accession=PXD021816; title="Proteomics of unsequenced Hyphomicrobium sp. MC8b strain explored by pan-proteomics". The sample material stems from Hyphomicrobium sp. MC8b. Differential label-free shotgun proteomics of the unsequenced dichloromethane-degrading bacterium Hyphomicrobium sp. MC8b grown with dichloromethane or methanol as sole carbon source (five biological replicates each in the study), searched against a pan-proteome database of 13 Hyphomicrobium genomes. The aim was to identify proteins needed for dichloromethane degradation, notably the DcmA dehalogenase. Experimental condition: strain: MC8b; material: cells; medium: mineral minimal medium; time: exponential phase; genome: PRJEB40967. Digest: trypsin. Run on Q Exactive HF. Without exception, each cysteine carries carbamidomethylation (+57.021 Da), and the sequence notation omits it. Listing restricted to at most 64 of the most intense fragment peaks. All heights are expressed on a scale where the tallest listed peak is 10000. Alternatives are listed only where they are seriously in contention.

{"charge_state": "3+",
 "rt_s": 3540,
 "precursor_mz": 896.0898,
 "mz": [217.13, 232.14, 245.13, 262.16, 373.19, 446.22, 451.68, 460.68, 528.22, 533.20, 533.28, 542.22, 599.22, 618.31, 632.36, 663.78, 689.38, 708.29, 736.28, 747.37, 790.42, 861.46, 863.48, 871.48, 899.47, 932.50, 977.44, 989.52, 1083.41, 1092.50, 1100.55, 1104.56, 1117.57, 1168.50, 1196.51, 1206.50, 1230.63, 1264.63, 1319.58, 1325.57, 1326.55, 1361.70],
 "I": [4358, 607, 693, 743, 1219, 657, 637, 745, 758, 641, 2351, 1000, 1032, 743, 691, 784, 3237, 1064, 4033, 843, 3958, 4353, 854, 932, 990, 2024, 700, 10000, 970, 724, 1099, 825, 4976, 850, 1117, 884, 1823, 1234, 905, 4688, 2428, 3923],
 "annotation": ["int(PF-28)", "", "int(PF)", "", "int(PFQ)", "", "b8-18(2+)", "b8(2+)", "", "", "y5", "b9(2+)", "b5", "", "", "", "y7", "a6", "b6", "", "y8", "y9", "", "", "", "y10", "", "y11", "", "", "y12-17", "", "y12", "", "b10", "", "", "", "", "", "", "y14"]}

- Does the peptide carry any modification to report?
  No, nothing to report.

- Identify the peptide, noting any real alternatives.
  MESHNHPSYIEPFQGAATGVGGIMR, almost certain

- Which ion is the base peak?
  The peak at m/z 989.52 is assigned to y11, which represents the last 11 residues (GAATGVGGIMR), charge 1+.

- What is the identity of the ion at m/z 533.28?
  The peak at m/z 533.28 is y5: the last 5 residues (GGIMR), charge 1+.

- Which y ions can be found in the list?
  y5, y7, y8, y9, y10, y11, y12 and y14.

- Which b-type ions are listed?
  b5, b6, b8, b9 and b10.